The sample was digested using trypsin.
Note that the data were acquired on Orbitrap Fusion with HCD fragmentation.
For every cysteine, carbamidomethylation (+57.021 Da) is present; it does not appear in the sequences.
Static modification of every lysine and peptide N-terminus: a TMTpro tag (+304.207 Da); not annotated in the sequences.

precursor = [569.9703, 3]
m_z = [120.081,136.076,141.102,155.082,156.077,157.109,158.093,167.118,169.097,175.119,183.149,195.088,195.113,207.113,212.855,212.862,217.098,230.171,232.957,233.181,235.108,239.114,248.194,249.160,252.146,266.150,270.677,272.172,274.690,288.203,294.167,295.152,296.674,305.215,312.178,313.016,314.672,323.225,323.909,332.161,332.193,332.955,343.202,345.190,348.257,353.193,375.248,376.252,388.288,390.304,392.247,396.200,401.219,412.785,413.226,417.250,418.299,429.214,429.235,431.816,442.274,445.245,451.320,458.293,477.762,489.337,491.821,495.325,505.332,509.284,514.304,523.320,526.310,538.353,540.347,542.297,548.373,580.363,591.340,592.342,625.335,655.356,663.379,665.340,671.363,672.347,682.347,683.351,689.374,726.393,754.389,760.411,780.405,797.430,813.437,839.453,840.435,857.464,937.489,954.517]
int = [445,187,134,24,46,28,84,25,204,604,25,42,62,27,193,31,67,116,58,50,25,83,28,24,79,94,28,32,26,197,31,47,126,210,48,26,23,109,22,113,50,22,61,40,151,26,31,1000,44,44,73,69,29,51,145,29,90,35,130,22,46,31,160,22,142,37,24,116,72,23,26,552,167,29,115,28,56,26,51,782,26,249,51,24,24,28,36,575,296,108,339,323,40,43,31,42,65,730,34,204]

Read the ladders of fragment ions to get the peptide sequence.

Given a precursor m/z of 569.9703 and a charge of 3+, the neutral mass equals 1706.889 Da.

y ladder (C-terminus first), start = water + proton (19.018):
y1 175.119: +156.101 = R
y2 312.178: +137.059 = H
y3 413.226: +101.048 = T
y4 526.310: +113.084 = L/I
y5 689.374: +163.064 = Y
y6 760.411: +71.037 = A
y7 857.464: +97.053 = P
y8 954.517: +97.053 = P
Step from the last y ion to MH+: 753.38 = a gap, left open

The b ladder begins at 1.007 (a proton) and is read from the N-terminus:
b1 376.252: +375.245 = A with the terminal +304.21
b2 523.320: +147.068 = F
b3 683.351: +160.031 = C(+57.02)
b4 754.389: +71.038 = A

Assigned peptide AFCAPPAYLTHR, theoretical mass 1706.889 Da. Telling L from I takes more than these masses.

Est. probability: 99%
Explained peaks: {"b(1)": 376.252, "y(7)": 857.464, "y(1)": 175.119, "b(3)": 683.351, "b(2)": 523.320, "immonium F": 120.081, "b(4)": 754.389, "y(6)": 760.411, "y(5)": 689.374, "a(3)": 655.356, "whole tag": 305.215, "y(8)": 954.517, "AP internal": 169.097, "immonium Y": 136.076, "y(4)": 526.310, "a(1)": 348.257, "y(3)": 413.226, "y(8)(2+)": 477.762, "AP-28 internal": 141.102, "y(7)(2+)": 429.235, "a(2)": 495.325, "PAY internal": 332.161, "a(4)": 726.393, "APP internal": 266.150, "y(1)-17": 158.093, "TH internal": 239.114, "y(3)-17": 396.200, "y(7)-17": 840.435, "PP internal": 195.113, "y(2)": 312.178, "y(2)-17": 295.152, "y(7)-18": 839.453, "y(5)(2+)": 345.190, "PPAY internal": 429.214, "y(8)-17": 937.489, "PAYL internal": 445.245, "y(2)-18": 294.167, "y(5)-17": 672.347, "y(1)-18": 157.109, "PPAYL internal": 542.297, "AY-28 internal": 207.113, "PP-28 internal": 167.118, "AY internal": 235.108, "b(3)-18": 665.340, "y(5)-18": 671.363, "y(4)-17": 509.284}